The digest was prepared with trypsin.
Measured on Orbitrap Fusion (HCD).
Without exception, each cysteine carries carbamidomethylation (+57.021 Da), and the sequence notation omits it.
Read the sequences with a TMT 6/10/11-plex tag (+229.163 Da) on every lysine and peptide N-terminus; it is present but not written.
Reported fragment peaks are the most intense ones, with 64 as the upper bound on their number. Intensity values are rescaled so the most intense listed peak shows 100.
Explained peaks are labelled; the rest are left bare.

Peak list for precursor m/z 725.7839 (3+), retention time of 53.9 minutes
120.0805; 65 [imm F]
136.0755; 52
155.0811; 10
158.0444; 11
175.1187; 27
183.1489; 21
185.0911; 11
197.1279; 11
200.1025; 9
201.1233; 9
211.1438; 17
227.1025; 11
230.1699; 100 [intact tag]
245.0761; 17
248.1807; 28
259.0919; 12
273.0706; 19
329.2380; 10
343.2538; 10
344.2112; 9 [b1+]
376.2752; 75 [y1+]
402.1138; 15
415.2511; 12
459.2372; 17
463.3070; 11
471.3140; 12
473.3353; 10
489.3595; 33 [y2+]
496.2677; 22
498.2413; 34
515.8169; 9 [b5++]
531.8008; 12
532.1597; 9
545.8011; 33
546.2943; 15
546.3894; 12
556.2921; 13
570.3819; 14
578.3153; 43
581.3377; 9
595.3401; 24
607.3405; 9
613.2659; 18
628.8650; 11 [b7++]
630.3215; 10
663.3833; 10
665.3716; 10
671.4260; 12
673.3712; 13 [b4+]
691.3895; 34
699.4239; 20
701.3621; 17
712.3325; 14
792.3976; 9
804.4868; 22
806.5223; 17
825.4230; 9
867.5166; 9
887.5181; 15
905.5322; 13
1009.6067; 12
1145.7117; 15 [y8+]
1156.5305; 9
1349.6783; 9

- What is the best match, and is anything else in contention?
  NTVEKPELFLGLK
Certainty: firm

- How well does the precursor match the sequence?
  With a calculated m/z of 725.7834, the error comes to +0.7 ppm.

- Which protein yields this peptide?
  Zinc finger C3H1 domain-containing protein (ZFC3H1, O60293), residues 1075 to 1087.